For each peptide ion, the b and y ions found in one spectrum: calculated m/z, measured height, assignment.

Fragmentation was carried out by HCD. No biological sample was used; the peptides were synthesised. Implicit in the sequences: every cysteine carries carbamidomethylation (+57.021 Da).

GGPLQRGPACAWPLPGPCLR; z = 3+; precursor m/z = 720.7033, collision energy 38
<peaks>
175.119 ... 14% [y(1)+]
212.103 ... 7% [b(3)+]
288.203 ... 2% [y(2)+]
325.187 ... 2% [b(4)+]
350.184 ... 24% [y(6)++]
453.246 ... 1% [b(5)+]
497.748 ... 3% [b(10)++]
545.286 ... 8% [y(4)+]
602.308 ... 13% [y(5)+]
609.347 ... 7% [b(6)+]
626.306 ... 2% [b(12)++]
666.368 ... 1% [b(7)+]
674.833 ... 3% [b(13)++]
699.361 ... 94% [y(6)+]
812.445 ... 9% [y(7)+]
834.458 ... 7% [b(9)+]
909.497 ... 100% [y(8)+]
994.489 ... 5% [b(10)+]
1065.526 ... 24% [b(11)+]
1095.577 ... 5% [y(9)+]
1251.605 ... 8% [b(12)+]
</peaks>

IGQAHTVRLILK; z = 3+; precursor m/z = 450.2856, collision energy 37
<peaks>
147.113 ... 66% [y(1)+]
171.113 ... 19% [b(2)+]
260.197 ... 40% [y(2)+]
299.171 ... 5% [b(3)+]
432.246 ... 79% [b(8)++]
488.788 ... 34% [b(9)++]
490.324 ... 39% [y(8)++]
525.843 ... 22% [y(9)++]
545.330 ... 15% [b(10)++]
618.383 ... 52% [y(11)++]
642.466 ... 17% [y(5)+]
741.535 ... 27% [y(6)+]
842.582 ... 100% [y(7)+]
863.485 ... 20% [b(8)+]
976.569 ... 19% [b(9)+]
979.641 ... 32% [y(8)+]
1050.678 ... 26% [y(9)+]
1089.653 ... 10% [b(10)+]
</peaks>

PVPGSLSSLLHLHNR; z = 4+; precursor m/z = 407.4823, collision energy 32
<peaks>
175.119 ... 10% [y(1)+]
197.128 ... 22% [b(2)+]
213.614 ... 2% [y(3)++]
289.162 ... 14% [y(2)+]
294.181 ... 1% [b(3)+]
338.686 ... 56% [y(5)++]
351.203 ... 6% [b(4)+]
395.228 ... 30% [y(6)++]
426.221 ... 52% [y(3)+]
438.235 ... 35% [b(5)+]
451.770 ... 17% [y(7)++]
477.600 ... 1% [y(13)+++]
495.286 ... 33% [y(8)++]
538.802 ... 45% [y(9)++]
539.305 ... 100% [y(4)+]
551.319 ... 6% [b(6)+]
595.344 ... 2% [y(10)++]
638.860 ... 1% [y(11)++]
667.370 ... 4% [y(12)++]
676.364 ... 66% [y(5)+]
789.448 ... 23% [y(6)+]
902.532 ... 4% [y(7)+]
989.564 ... 1% [y(8)+]
1076.596 ... 2% [y(9)+]
</peaks>

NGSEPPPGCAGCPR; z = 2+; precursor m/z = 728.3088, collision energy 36
<peaks>
172.072 ... 14% [b(2)+]
259.104 ... 5% [b(3)+]
437.687 ... 27% [y(8)++]
486.213 ... 100% [y(9)++]
489.224 ... 4% [y(4)+]
534.739 ... 51% [y(10)++]
777.313 ... 14% [y(7)+]
874.366 ... 53% [y(8)+]
971.419 ... 46% [y(9)+]
1068.471 ... 69% [y(10)+]
</peaks>

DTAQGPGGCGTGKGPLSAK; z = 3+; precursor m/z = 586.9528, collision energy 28
<peaks>
147.113 ... 4% [y(1)+]
217.082 ... 11% [b(2)+]
218.150 ... 2% [y(2)+]
288.119 ... 3% [b(3)+]
305.182 ... 3% [y(3)+]
416.178 ... 3% [b(4)+]
458.267 ... 1% [y(10)++]
473.199 ... 4% [b(5)+]
538.282 ... 2% [y(11)++]
566.793 ... 5% [y(12)++]
572.340 ... 4% [y(6)+]
595.303 ... 7% [y(13)++]
643.830 ... 46% [y(14)++]
672.340 ... 100% [y(15)++]
736.370 ... 15% [y(16)++]
757.457 ... 2% [y(8)+]
771.888 ... 18% [y(17)++]
858.504 ... 1% [y(9)+]
915.526 ... 3% [y(10)+]
1075.556 ... 1% [y(11)+]
1189.599 ... 1% [y(13)+]
</peaks>

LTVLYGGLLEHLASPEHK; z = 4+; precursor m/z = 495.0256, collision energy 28
<peaks>
147.113 ... 5% [y(1)+]
215.139 ... 22% [b(2)+]
314.207 ... 13% [b(3)+]
387.540 ... 4% [y(10)+++]
425.235 ... 9% [y(11)+++]
427.292 ... 17% [b(4)+]
459.743 ... 17% [y(8)++]
463.249 ... 4% [y(13)+++]
510.267 ... 12% [y(4)+]
517.604 ... 17% [y(14)+++]
524.265 ... 17% [y(9)++]
555.298 ... 3% [y(15)+++]
580.807 ... 65% [y(10)++]
597.299 ... 8% [y(5)+]
637.349 ... 13% [y(11)++]
665.859 ... 27% [y(12)++]
668.336 ... 12% [y(6)+]
694.370 ... 100% [y(13)++]
704.398 ... 53% [b(7)+]
775.902 ... 62% [y(14)++]
781.420 ... 8% [y(7)+]
817.482 ... 6% [b(8)+]
832.444 ... 31% [y(15)++]
918.479 ... 3% [y(8)+]
1047.522 ... 5% [y(9)+]
</peaks>

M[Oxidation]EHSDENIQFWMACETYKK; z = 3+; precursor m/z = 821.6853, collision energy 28
<peaks>
147.113 ... 40% [y(1)+]
430.148 ... 27% [b(7)++]
486.690 ... 38% [b(8)++]
550.719 ... 48% [b(9)++]
608.778 ... 16% [y(9)++]
624.253 ... 40% [b(10)++]
682.312 ... 36% [y(10)++]
717.293 ... 28% [b(11)++]
828.392 ... 46% [y(6)+]
859.289 ... 100% [b(7)+]
899.429 ... 86% [y(7)+]
972.373 ... 53% [b(8)+]
1025.456 ... 21% [y(16)++]
1030.470 ... 76% [y(8)+]
1093.985 ... 25% [y(17)++]
1100.431 ... 45% [b(9)+]
1216.549 ... 46% [y(9)+]
1247.500 ... 53% [b(10)+]
1363.617 ... 56% [y(10)+]
</peaks>

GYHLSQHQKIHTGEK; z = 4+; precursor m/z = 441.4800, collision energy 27
<peaks>
147.113 ... 24% [y(1)+]
217.616 ... 3% [y(4)++]
221.092 ... 7% [b(2)+]
286.145 ... 4% [y(5)++]
333.177 ... 10% [y(3)+]
342.687 ... 3% [y(6)++]
343.666 ... 2% [b(6)++]
358.151 ... 23% [b(3)+]
359.865 ... 13% [y(9)+++]
406.735 ... 7% [y(7)++]
412.196 ... 7% [b(7)++]
431.562 ... 21% [y(11)+++]
434.225 ... 23% [y(4)+]
443.899 ... 17% [b(11)+++]
469.256 ... 39% [y(12)+++]
470.764 ... 7% [y(8)++]
471.235 ... 6% [b(4)+]
476.225 ... 8% [b(8)++]
477.581 ... 12% [b(12)+++]
514.943 ... 100% [y(13)+++]
539.294 ... 18% [y(9)++]
539.602 ... 17% [b(14)+++]
540.273 ... 17% [b(9)++]
558.267 ... 4% [b(5)+]
571.283 ... 11% [y(5)+]
646.839 ... 16% [y(11)++]
665.344 ... 5% [b(11)++]
684.367 ... 6% [y(6)+]
686.326 ... 7% [b(6)+]
703.381 ... 6% [y(12)++]
812.462 ... 3% [y(7)+]
823.385 ... 3% [b(7)+]
940.521 ... 2% [y(8)+]
</peaks>

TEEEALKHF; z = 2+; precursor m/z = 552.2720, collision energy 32
<peaks>
166.086 ... 37% [y(1)+]
231.098 ... 100% [b(2)+]
303.145 ... 65% [y(2)+]
360.140 ... 16% [b(3)+]
431.240 ... 21% [y(3)+]
437.227 ... 13% [y(7)++]
469.733 ... 10% [b(8)++]
489.183 ... 6% [b(4)+]
501.748 ... 16% [y(8)++]
544.324 ... 13% [y(4)+]
615.361 ... 31% [y(5)+]
744.404 ... 29% [y(6)+]
873.446 ... 79% [y(7)+]
1002.489 ... 6% [y(8)+]
</peaks>